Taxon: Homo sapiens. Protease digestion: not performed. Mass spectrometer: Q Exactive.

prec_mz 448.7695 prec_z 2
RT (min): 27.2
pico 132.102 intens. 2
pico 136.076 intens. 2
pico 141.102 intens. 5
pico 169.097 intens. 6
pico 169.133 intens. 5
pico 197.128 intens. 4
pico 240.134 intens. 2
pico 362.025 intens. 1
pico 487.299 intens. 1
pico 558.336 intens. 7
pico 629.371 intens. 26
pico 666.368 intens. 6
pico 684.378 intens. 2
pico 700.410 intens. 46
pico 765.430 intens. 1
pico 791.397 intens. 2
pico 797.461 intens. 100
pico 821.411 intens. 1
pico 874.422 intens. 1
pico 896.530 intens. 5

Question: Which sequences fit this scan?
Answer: VPAAARAGAI [0.99]

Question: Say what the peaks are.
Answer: 132.102 y(1) | 487.299 y(5) | 558.336 y(6) | 629.371 y(7) | 700.410 y(8) | 797.461 y(9) | 197.128 b(2) | 765.430 b(9) | 169.133 a(2) | 896.530 parent | 141.102 internal PA-CO | 169.097 internal PA | 240.134 internal PAA

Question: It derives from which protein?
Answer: Putative ribosomal protein uL10-like (RPLP0P6, Q8NHW5), residues 107 to 116 (not unique: other genes encoding it, 1).

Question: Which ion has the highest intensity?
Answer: The signal at m/z 797.461 corresponds to y(9), namely the last 9 residues (PAAARAGAI), charge 1+.

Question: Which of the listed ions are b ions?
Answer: b2 and b9.